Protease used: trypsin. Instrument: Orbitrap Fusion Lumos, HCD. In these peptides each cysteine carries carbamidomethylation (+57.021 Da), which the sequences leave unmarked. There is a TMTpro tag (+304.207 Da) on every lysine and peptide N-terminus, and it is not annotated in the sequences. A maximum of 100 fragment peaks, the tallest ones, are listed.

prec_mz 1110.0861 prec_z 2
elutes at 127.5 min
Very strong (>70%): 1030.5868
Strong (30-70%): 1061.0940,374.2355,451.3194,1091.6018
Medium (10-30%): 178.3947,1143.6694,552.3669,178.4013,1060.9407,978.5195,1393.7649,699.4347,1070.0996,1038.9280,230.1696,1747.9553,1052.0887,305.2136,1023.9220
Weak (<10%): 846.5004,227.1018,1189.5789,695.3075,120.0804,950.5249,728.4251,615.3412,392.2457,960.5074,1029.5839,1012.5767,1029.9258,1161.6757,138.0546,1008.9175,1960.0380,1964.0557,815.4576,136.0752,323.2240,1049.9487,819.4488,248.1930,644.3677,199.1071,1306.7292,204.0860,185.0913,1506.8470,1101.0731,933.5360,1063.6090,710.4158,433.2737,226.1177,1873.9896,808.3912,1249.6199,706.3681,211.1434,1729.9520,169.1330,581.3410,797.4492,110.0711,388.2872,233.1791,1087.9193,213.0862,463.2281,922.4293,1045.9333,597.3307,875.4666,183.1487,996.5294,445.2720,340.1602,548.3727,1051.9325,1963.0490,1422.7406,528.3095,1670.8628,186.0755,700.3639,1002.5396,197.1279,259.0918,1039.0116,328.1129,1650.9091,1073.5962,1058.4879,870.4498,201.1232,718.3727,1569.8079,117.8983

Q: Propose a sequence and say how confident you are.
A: S(ph)PGSISYLPSFFTK
Probability correct: 99%

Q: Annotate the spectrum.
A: 120.0804 (F immonium), 136.0752 (Y immonium), 183.1487 (internal LP-CO), 185.0913 (internal PS), 201.1232 (internal SI), 211.1434 (internal LP), 305.2136 (whole tag), 451.3194 (y1+), 528.3095 (b3-H3PO4+), 552.3669 (y2+), 615.3412 (b4-H3PO4+), 695.3075 (b4-H2O+), 699.4347 (y3+), 728.4251 (b5-H3PO4+), 797.4492 (y11++), 808.3912 (b5-H2O+), 815.4576 (b6-H3PO4+), 846.5004 (y4+), 933.5360 (y5+), 978.5195 (b7-H3PO4+), 1012.5767 (y6-H2O+), 1030.5868 (y6+), 1058.4879 (b7-H2O+), 1061.0940 (precursor-H3PO4++), 1091.6018 (b8-H3PO4+), 1101.0731 (precursor-H2O++), 1143.6694 (y7+), 1189.5789 (b8+), 1306.7292 (y8+), 1393.7649 (y9+), 1506.8470 (y10+), 1650.9091 (y12+), 1670.8628 (b13-H3PO4+), 1729.9520 (y13-H2O+), 1747.9553 (y13+)

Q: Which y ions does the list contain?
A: y1, y2, y3, y4, y5, y6, y7, y8, y9, y10, y11, y12 and y13.